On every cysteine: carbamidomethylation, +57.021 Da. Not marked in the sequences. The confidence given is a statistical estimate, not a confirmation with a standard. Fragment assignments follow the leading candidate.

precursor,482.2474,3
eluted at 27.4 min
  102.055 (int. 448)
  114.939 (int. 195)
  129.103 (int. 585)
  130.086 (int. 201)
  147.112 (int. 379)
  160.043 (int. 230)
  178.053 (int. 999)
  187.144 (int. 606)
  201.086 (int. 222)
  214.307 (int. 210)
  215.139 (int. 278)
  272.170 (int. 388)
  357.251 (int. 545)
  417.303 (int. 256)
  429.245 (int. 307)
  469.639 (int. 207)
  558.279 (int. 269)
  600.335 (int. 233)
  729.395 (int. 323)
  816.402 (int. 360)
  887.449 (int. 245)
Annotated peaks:
y1 147.112
y3 357.251
y5 600.335
y7 816.402
y8 887.449
b4 429.245
b5 558.279
y1-H2O 129.103
y1-NH3 130.086
E immonium 102.055
Matches:
  SNKVEASENEPIK (confidence 0.99)
Formula: C60H101N17O24 | Monoisotopic mass: 1443.7205 Da | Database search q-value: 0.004 | Precursor neutral mass: 1443.720 Da | Termini: one end was not made by the enzyme

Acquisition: The digestion used trypsin. Fragment spectra were generated by HCD and measured on Q Exactive.